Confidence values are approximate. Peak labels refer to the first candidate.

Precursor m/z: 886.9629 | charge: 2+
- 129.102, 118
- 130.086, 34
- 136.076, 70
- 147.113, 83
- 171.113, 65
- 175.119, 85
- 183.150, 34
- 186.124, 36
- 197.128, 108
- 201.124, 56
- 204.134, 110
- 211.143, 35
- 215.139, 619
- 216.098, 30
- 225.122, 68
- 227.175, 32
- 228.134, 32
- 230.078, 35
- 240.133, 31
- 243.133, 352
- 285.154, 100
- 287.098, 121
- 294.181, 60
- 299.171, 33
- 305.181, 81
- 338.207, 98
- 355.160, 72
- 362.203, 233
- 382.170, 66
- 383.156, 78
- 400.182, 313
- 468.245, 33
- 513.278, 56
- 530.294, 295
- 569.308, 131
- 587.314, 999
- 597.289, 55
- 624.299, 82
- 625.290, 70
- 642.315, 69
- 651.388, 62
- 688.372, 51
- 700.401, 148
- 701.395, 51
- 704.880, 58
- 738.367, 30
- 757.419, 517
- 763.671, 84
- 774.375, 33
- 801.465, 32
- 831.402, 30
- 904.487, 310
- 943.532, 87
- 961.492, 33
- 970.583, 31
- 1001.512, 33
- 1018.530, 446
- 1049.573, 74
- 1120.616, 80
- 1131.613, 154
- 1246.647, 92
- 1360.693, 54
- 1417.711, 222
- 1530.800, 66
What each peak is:
y(1): 147.113
y(2): 204.134
y(3): 305.181
y(4): 362.203
y(6): 530.294
y(7): 587.314
y(8): 700.401
y(9): 757.419
y(10): 904.487
y(11): 1018.530
y(12): 1131.613
y(13): 1246.647
y(14): 1360.693
y(15): 1417.711
y(16): 1530.800
b(2): 243.133
b(6): 642.315
y(1)-H2O: 129.102
y(1)-NH3: 130.086
y(2)-H2O: 186.124
y(7)-H2O: 569.308
y(11)-NH3: 1001.512
b(2)-H2O: 225.122
b(3)-H2O: 338.207
b(6)-H2O: 624.299
b(6)-NH3: 625.290
b(7)-NH3: 738.367
a(2): 215.139
int. LG: 171.113
int. GTG: 216.098
int. IL: 227.175
int. IN: 228.134
int. ND: 230.078
int. LGN: 285.154
int. GND: 287.098
int. LGND: 400.182
Proposed sequence: EILGNDINFGIGPAGTGK 0.99
Mods: none | Calculated monoisotopic mass: 1771.9105 Da | Precursor mass error: +0.4 ppm

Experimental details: The proteins underwent trypsin digestion. The instrument used was Q Exactive.